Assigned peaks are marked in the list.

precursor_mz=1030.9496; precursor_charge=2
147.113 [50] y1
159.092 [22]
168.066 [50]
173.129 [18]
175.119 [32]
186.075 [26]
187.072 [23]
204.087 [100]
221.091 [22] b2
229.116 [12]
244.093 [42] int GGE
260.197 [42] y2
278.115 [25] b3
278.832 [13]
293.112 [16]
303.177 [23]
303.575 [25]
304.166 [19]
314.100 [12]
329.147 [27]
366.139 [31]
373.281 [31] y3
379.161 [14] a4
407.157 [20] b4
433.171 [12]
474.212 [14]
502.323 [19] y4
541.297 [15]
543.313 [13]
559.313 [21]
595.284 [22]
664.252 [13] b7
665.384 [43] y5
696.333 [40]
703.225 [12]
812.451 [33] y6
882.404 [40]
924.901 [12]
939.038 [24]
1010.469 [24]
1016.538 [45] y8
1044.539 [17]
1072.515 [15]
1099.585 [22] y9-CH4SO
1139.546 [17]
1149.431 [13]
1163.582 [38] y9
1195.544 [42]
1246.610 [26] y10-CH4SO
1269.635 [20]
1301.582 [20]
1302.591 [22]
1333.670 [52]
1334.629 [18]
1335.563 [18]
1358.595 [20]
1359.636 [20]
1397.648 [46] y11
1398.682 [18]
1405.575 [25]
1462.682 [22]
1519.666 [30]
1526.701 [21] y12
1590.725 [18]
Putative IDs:
#1 YGGEGAESM[+15.9949]M[+15.9949]GFFYELLK | 99%
Mods: oxidation on M9 and oxidation on M10
Theoretical neutral mass: 2059.8907 Da
Mass error: -2.9 ppm
Matched intensity: 33%
Cleavages seen: 13 of 17
Protein: 2-oxoadipate dehydrogenase complex component E1 (DHTKD1, A0A3Q1M6S6)
Taxon: Bos taurus
Neutral mass: 2059.885 Da
Stretches of unproven order: Y1-G2, G5-A6, S8-M9, G11-F12
Likely interfering peptide: VTWDDRWINDVEDSYGQQWTYEQR (3+), giving y1 175.119, y2 303.177, y4 595.284, y5 696.333, y7 1010.469, b8 1072.515, y9 1195.544

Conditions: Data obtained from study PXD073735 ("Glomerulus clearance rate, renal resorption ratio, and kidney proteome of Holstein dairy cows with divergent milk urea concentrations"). Sampled organism(s): Bos taurus. Recorded for this sample: strain: German Holstein; material: kidney cortex and medulla; medium: total mixed ration, 15% crude protein. The proteins were cleaved with trypsin. Acquisition instrument: Q Exactive HF.